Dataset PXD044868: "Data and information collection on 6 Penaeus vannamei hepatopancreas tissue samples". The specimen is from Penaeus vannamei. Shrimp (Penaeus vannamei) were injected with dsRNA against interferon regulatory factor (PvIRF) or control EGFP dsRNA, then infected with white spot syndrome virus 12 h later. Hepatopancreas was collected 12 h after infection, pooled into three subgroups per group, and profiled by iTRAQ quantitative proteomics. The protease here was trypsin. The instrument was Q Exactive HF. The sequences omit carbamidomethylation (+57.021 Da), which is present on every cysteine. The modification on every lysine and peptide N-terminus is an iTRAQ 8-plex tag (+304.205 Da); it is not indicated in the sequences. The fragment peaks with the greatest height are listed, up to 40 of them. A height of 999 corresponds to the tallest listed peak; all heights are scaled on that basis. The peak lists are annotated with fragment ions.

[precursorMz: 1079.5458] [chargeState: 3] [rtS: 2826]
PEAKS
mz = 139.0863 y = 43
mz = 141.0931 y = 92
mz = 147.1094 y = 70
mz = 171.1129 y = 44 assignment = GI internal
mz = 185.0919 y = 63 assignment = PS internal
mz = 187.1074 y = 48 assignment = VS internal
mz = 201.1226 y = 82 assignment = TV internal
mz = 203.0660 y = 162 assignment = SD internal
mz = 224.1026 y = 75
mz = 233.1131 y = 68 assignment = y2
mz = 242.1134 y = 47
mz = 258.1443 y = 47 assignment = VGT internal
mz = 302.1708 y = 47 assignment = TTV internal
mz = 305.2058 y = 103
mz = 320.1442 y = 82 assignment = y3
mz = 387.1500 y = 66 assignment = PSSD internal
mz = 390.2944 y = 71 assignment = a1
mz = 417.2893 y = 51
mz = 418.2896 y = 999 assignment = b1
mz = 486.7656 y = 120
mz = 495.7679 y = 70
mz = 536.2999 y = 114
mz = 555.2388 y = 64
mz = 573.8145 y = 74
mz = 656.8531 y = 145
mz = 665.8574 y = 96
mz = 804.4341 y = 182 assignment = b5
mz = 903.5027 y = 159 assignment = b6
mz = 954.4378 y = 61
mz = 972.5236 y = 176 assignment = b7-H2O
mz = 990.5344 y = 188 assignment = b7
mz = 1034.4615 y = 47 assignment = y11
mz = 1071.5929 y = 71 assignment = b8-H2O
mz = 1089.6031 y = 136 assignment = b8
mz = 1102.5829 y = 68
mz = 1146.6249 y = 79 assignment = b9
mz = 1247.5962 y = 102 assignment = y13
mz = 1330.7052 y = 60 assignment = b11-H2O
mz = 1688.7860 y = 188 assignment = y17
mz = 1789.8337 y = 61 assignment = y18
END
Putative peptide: LPSSDVSVGTTVTPTGWGRPSDSASGISDV (good)
Error: +0.1 ppm | Explained intensity: 71% | Backbone bonds with an ion: 12 of 29 | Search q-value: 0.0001 | Order not fixed by the main ion series: P2-D5, T10-V12, P14-W17, G18-R19, P20-I27, D29-V30